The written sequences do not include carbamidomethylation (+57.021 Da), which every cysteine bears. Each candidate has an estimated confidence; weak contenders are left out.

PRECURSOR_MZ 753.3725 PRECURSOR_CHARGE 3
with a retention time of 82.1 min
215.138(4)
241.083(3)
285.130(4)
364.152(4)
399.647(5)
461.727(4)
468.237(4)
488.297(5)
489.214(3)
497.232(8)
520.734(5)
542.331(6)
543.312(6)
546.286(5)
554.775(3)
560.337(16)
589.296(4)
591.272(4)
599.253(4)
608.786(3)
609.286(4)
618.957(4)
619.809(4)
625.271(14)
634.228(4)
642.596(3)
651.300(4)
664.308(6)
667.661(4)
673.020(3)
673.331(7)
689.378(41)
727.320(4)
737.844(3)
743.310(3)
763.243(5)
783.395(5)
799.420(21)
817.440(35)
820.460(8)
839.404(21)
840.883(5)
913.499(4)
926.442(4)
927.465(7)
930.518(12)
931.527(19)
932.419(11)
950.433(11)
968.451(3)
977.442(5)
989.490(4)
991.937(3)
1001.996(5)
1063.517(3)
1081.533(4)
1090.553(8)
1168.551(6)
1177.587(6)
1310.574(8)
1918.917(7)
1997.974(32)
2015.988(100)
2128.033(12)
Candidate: ELPNFHETLSCLQEQLTAK, probability 99%
Modified residues: only the fixed ones
Chemical formula: C98H156N26O33S
Precursor mass error: -4.1 ppm
Intensity explained: 62%
Cleavages seen: 9 of 18
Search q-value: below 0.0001
Measured neutral mass: 2257.096 Da
Order not fixed by the main ion series: E1-L2, N4-T8, Q15-K19
Peaks accounted for:
560.337: y5
689.378: y6
817.440: y7
930.518: y8
1090.553: y9
1177.587: y10
589.296: y10 2+
1918.917: y16
2015.988: y17
968.451: b8
1081.533: b9
1168.551: b10
542.331: y5-H2O
543.312: y5-NH3
799.420: y7-H2O
913.499: y8-NH3
1997.974: y17-H2O
950.433: b8-H2O
1063.517: b9-H2O
1310.574: b11-H2O
840.883: b14-H2O 2+
215.138: a2
489.214: int(SCLQ)
625.271: int(PNFHE)

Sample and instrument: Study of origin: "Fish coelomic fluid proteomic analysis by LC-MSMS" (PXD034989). Proteolysis was carried out with trypsin. Spectra were acquired on timsTOF Pro.